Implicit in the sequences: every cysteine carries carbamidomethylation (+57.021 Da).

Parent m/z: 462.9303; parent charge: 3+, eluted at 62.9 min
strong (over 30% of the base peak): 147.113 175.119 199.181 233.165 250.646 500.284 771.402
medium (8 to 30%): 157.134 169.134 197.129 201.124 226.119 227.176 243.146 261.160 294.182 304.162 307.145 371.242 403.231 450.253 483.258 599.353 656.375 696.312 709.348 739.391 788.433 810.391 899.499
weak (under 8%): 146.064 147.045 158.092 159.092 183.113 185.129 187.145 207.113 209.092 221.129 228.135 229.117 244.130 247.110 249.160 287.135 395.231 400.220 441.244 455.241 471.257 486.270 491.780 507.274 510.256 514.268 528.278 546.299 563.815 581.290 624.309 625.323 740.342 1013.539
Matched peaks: y1 +R (175.119), y2 +E (304.162), y3 +V (403.231), y4 +P (500.284), y4++ (250.646), y5 +V (599.353), y6 +G (656.375), y7 +D (771.402), y8 +K (899.499), y8++ (450.253), y9 +N (1013.539), y9++ (507.274), y10++ +I (563.815), b2 +FI (261.160), b7 (788.433), y1-NH3 (158.092), y2-NH3 (287.135), y4-NH3 (483.258), y8-H2O++ (441.244), b4-NH3 (471.257), a2 (233.165), internal VP-CO (169.134), internal VP (197.129), internal II-CO (199.181), internal VE-CO (201.124), internal II (227.176), internal IN (228.135), internal VE (229.117), internal NK (243.146), internal KD (244.130), internal KDGV (400.220)
Possible identities:
1. FIINKDGVPVER - almost certain
Mods: none; Precursor error: +1.7 ppm; Backbone bonds with an ion: 10 of 11; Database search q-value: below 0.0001; Protein match: Glutathione peroxidase (gpx, Q4H1F9); Protein positions: 170-181; Organism: Bombyx mori

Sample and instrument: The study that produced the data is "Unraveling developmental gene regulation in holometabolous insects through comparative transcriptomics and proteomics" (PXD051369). Sample: Bombyx mori. Recorded for this sample: material: whole animal; time: pupa, day 3 post-pupation; stage: pupa. Digestion protease: trypsin. Acquired on Orbitrap Exploris 480 with HCD.